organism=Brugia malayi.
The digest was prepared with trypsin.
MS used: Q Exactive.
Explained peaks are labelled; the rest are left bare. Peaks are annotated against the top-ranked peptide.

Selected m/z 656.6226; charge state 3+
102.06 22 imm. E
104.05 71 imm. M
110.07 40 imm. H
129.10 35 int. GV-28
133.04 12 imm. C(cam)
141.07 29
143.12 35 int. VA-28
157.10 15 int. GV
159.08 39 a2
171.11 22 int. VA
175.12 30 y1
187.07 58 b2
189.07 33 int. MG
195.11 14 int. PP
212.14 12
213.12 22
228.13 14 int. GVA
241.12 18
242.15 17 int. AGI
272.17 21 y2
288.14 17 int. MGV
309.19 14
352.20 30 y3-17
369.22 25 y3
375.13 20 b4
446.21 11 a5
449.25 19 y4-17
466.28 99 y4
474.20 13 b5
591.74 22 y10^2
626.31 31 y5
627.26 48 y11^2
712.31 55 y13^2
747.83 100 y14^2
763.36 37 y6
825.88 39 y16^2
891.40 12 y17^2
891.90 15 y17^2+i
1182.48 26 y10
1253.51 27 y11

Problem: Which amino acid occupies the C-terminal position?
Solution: R = arginine.

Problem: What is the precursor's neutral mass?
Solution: Neutral mass = 3 × (m/z − 1.00728) = 1966.846 Da.

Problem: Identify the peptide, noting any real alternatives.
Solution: GEMGVAGIAGSC(+57.02)DHC(+57.02)PPPR (very strong, 99%)